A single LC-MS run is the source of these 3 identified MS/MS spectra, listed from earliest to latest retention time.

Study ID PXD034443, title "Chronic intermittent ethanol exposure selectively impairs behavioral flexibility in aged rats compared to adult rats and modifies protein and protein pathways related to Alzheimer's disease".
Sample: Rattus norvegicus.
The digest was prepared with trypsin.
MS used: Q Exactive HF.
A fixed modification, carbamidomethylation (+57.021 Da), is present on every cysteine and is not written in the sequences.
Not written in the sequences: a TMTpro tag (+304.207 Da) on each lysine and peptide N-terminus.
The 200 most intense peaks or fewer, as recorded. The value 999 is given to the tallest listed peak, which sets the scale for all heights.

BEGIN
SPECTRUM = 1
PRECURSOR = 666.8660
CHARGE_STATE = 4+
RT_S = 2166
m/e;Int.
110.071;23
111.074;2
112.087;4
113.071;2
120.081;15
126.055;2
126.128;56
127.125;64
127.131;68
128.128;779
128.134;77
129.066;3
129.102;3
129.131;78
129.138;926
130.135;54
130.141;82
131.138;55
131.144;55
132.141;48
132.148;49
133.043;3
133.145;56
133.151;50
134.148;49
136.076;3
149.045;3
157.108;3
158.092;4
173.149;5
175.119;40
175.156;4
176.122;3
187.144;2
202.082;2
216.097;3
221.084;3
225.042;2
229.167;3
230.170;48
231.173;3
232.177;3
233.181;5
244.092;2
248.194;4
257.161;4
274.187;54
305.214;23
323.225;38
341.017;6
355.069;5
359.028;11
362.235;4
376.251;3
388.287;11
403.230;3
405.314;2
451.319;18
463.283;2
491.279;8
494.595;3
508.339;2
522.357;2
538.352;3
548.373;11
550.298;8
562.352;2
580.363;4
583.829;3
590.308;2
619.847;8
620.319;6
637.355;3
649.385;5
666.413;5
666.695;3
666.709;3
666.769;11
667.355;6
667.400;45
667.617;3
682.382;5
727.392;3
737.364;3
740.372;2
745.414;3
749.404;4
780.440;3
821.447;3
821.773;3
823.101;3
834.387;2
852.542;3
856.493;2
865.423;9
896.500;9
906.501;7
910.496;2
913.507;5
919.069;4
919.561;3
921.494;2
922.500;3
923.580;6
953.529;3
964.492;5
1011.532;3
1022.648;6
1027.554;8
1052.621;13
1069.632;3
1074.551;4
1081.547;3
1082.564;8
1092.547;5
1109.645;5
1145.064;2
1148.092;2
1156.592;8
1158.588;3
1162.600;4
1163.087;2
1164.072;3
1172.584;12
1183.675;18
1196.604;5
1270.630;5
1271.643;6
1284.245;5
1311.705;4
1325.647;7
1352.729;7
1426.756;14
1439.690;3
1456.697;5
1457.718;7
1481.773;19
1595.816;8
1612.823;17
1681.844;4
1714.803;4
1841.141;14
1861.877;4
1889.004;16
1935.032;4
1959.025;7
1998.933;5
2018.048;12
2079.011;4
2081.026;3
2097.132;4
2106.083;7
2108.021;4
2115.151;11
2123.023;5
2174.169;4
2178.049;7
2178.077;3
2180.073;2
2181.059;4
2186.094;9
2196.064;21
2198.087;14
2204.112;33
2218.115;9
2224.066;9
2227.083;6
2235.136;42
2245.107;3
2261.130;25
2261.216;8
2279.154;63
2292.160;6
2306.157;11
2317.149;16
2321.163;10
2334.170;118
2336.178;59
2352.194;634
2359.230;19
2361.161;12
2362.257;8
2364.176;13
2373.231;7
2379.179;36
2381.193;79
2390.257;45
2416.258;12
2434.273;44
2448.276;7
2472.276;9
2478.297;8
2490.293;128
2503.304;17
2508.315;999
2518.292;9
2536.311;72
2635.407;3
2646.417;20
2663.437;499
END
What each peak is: 175.119 [y1 +R], 274.187 [y2 +V], 403.230 [y3 +E], 550.298 [y4 +F], 1069.632 [y6 +SK], 1183.675 [y7 +N], 1426.756 [y9 +NE], 1612.823 [y11 +GE], 682.382 [y12^3+ +K], 2174.169 [y13 +E], 362.235 [b1 +G], 491.279 [b2 +E], 620.319 [b3 +E], 1052.621 [b4 +K], 1109.645 [b5 +G], 619.847 [b6^2+ +E], 1352.729 [b7 +N], 1481.773 [b8 +E], 1595.816 [b9 +N], 2115.151 [b11 +SK], 157.108 [y1-H2O], 158.092 [y1-NH3], 257.161 [y2-NH3], 583.829 [y7-NH3^2+], 2097.132 [b11-H2O], 2373.231 [b13-H2O], 463.283 [a2], 112.087 [Imm-R-NH3], 120.081 [Imm-F], 305.214 [whole tag], 126.128 [tag reporter], 127.125 [tag reporter], 127.131 [tag reporter], 128.128 [tag reporter], 128.134 [tag reporter], 129.131 [tag reporter], 129.138 [tag reporter], 130.135 [tag reporter], 130.141 [tag reporter], 131.138 [tag reporter], 131.144 [tag reporter], 132.141 [tag reporter], 132.148 [tag reporter], 133.145 [tag reporter], 133.151 [tag reporter], 134.148 [tag reporter], 176.122 [y1 isotope]
Peptide call: GEEKGENENSKFEVR
Probability: 0.90
Modifications: only the fixed ones | Calculated monoisotopic mass: 2663.4336 Da | Mass error: +0.5 ppm | Cleavages seen: 13 of 14 | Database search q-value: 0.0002

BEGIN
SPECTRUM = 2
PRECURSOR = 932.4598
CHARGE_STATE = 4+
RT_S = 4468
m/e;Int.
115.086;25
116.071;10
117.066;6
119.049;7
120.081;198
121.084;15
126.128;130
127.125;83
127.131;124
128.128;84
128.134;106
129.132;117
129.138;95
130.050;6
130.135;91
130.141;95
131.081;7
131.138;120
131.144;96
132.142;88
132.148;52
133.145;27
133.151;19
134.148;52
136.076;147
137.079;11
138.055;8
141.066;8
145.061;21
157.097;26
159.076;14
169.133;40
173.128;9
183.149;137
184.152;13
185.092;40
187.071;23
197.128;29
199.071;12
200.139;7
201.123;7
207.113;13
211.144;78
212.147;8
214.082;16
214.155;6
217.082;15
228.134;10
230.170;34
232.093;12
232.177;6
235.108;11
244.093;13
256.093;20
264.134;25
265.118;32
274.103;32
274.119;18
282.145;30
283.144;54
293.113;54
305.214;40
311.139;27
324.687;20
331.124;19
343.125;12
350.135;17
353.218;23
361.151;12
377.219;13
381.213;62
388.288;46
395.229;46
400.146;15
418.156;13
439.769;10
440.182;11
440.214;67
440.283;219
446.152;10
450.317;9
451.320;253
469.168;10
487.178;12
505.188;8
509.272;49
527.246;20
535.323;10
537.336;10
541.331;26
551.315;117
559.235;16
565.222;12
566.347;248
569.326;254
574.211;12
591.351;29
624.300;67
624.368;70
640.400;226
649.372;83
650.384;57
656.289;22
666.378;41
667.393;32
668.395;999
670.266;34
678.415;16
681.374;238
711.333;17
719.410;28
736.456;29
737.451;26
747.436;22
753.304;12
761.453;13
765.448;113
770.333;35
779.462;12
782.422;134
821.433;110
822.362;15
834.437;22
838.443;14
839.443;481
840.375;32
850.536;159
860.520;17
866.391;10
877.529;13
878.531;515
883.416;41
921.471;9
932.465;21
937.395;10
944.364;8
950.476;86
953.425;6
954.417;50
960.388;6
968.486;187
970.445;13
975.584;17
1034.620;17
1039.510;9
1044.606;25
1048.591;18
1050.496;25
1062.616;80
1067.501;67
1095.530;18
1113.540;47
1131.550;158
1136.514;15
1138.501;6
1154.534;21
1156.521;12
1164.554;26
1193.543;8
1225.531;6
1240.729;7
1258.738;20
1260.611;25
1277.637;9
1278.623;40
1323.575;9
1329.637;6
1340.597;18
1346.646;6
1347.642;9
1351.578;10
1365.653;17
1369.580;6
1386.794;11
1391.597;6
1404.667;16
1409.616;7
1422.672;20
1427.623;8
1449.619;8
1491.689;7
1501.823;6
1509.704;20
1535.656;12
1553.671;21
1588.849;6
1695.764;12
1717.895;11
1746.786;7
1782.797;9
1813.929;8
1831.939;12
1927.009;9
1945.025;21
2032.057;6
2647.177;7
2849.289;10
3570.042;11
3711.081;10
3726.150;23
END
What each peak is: 451.320 [y1 +K], 566.347 [y2 +D], 681.374 [y3 +D], 782.422 [y4 +T], 839.443 [y5 +G], 968.486 [y6 +E], 1131.550 [y7 +Y], 1278.623 [y8 +F], 1365.653 [y9 +S], 1422.672 [y10 +G], 1509.704 [y11 +S], 1695.764 [y13 +GE], 1782.797 [y14 +S], 2849.289 [y24], 569.326 [b2 +YT], 668.395 [b3 +V], 765.448 [b4 +P], 878.531 [b5 +L], 975.584 [b6 +P], 1062.616 [b7 +S], 1258.738 [b9 +PV], 1386.794 [b10 +Q], 1501.823 [b11 +D], 1588.849 [b12 +S], 1717.895 [b13 +E], 1831.939 [b14 +N], 1945.025 [b15 +L], 2032.057 [b16 +S], 821.433 [y5-H2O], 950.476 [y6-H2O], 1113.540 [y7-H2O], 1260.611 [y8-H2O], 1347.642 [y9-H2O], 1404.667 [y10-H2O], 1491.689 [y11-H2O], 2647.177 [y22-H2O], 551.315 [b2-H2O], 650.384 [b3-H2O], 747.436 [b4-H2O], 860.520 [b5-H2O], 1044.606 [b7-H2O], 1240.729 [b9-H2O], 1813.929 [b14-H2O], 1927.009 [b15-H2O], 440.283 [a1], 541.331 [a2], 640.400 [a3], 737.451 [a4], 850.536 [a5], 1034.620 [a7], 932.465 [precursor^4+], 117.066 [int. SG-CO], 131.081 [int. GT-CO], 141.066 [int. GT-H2O], 145.061 [int. SG], 157.097 [int. PS-CO], 159.076 [int. GT], 169.133 [int. VP-CO], 173.128 [int. TV-CO], 183.149 [int. PL-CO], 185.092 [int. PS], 187.071 [int. GE], 197.128 [int. VP], 199.071 [int. SE-H2O], 200.139 [int. VQ-CO], 201.123 [int. TV], 207.113 [int. SF-CO], 211.144 [int. PL], 214.082 [int. SGS-H2O], 217.082 [int. SE], 228.134 [int. VQ], 232.093 [int. SGS], 235.108 [int. SF], 244.093 [int. QD], 256.093 [int. SGE-H2O], 264.134 [int. PSP-H2O], 265.118 [int. YE-CO], 274.103 [int. SGE], 282.145 [int. PSP], 283.144 [int. FY-CO], 293.113 [int. YE], 311.139 [int. FY], 331.124 [int. QDS], 350.135 [int. YEG], 381.213 [int. PSPV], 395.229 [int. PLPS], 440.182 [int. FYE], 440.214 [int. PVQD], 446.152 [int. DSEN], 509.272 [int. PSPVQ], 527.246 [int. PVQDS], 591.351 [int. PLPSPV], 624.300 [int. PSPVQD], 656.289 [int. PVQDSE], 120.081 [Imm-F], 136.076 [Imm-Y], 305.214 [whole tag], 126.128 [tag reporter], 127.125 [tag reporter], 127.131 [tag reporter], 128.128 [tag reporter], 128.134 [tag reporter], 129.132 [tag reporter], 129.138 [tag reporter], 130.135 [tag reporter], 130.141 [tag reporter], 131.138 [tag reporter], 131.144 [tag reporter], 132.142 [tag reporter], 132.148 [tag reporter], 133.145 [tag reporter], 133.151 [tag reporter], 134.148 [tag reporter], 121.084 [Imm-F isotope], 137.079 [Imm-Y isotope], 184.152 [int. PL-CO isotope], 212.147 [int. PL isotope]
Peptide call: YTVPLPSPVQDSENLSGESGSFYEGTDDK
Probability: 0.99
Modifications: only the fixed ones | Calculated monoisotopic mass: 3725.8081 Da | Mass error: +0.5 ppm | Cleavages seen: 25 of 28 | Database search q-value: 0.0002

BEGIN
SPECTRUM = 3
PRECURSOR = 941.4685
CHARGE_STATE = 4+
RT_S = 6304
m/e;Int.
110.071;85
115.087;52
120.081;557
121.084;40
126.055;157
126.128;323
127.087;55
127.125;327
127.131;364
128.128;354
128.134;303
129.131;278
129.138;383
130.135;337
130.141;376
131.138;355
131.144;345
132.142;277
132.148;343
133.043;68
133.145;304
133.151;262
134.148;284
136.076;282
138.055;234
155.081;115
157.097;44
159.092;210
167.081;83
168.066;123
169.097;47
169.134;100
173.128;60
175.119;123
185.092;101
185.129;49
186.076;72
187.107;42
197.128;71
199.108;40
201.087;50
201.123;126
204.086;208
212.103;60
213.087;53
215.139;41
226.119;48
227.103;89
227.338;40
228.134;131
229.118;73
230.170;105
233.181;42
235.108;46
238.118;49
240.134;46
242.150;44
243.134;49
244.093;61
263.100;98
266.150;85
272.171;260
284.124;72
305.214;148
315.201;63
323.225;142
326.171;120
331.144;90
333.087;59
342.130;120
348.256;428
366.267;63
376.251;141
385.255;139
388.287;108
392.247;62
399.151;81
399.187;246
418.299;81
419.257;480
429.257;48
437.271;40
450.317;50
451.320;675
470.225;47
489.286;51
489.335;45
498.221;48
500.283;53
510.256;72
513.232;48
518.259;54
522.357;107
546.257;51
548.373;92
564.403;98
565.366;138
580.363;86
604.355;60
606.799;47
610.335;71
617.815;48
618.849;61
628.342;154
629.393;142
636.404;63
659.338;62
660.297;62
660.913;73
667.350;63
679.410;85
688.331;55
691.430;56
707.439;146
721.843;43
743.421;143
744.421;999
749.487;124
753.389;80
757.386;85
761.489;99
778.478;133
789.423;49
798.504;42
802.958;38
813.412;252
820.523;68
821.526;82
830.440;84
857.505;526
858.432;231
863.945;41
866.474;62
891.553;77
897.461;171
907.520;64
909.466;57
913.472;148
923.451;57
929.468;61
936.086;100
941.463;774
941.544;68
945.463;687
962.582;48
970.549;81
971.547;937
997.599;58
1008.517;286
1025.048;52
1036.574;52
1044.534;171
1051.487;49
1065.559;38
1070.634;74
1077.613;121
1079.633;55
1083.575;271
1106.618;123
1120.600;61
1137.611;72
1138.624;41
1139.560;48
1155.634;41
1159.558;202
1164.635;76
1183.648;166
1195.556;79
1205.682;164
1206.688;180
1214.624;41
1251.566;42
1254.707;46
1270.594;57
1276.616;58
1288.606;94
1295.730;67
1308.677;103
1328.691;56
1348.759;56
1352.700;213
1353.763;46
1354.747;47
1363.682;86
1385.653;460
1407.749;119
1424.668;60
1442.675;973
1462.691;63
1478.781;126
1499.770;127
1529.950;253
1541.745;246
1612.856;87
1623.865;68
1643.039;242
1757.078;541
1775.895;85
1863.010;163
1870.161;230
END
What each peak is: 175.119 [y1 +R], 272.171 [y2 +P], 385.255 [y3 +L], 500.283 [y4 +D], 628.342 [y5 +Q], 757.386 [y6 +E], 858.432 [y7 +T], 945.463 [y8 +S], 1044.534 [y9 +V], 1159.558 [y10 +D], 1288.606 [y11 +E], 1385.653 [y12 +P], 1442.675 [y13 +G], 721.843 [y13^2+], 1541.745 [y14 +V], 419.257 [b1 +N], 629.393 [b3 +PL], 744.421 [b4 +D], 857.505 [b5 +I], 971.547 [b6 +N], 1155.634 [b8 +PS], 1254.707 [b9 +V], 610.335 [y5-H2O], 1270.594 [y11-H2O], 1424.668 [y13-H2O], 1137.611 [b8-H2O], 1352.700 [b10-NH3], 1499.770 [b11-NH3], 1612.856 [b12-NH3], 941.463 [precursor^4+], 127.087 [int. GP-CO], 155.081 [int. GP], 157.097 [int. VG], 167.081 [int. PS-H2O], 169.097 [int. SV-H2O], 185.092 [int. PS], 187.107 [int. SV], 199.108 [int. PE-CO], 201.123 [int. LD-CO], 212.103 [int. NP], 227.103 [int. PE], 228.134 [int. IN], 229.118 [int. LD], 244.093 [int. QD], 284.124 [int. GPE], 326.171 [int. PLD], 331.144 [int. CGL], 333.087 [int. DCG], 342.130 [int. PED], 399.151 [int. GPED], 399.187 [int. PSVD], 546.257 [int. PSVDF], 659.338 [int. PSVDFL], 120.081 [Imm-F], 133.043 [Imm-C(cam)], 305.214 [whole tag], 126.128 [tag reporter], 127.125 [tag reporter], 127.131 [tag reporter], 128.128 [tag reporter], 128.134 [tag reporter], 129.131 [tag reporter], 129.138 [tag reporter], 130.135 [tag reporter], 130.141 [tag reporter], 131.138 [tag reporter], 131.144 [tag reporter], 132.142 [tag reporter], 132.148 [tag reporter], 133.145 [tag reporter], 133.151 [tag reporter], 134.148 [tag reporter], 121.084 [Imm-F isotope], 1138.624 [b8-H2O isotope]
Peptide call: NPLDINPSVDFLFDCGLVGPEDVSTEQDLPR
Probability: 0.99
Modifications: only the fixed ones | Calculated monoisotopic mass: 3761.8419 Da | Mass error: +0.8 ppm | Cleavages seen: 21 of 30 | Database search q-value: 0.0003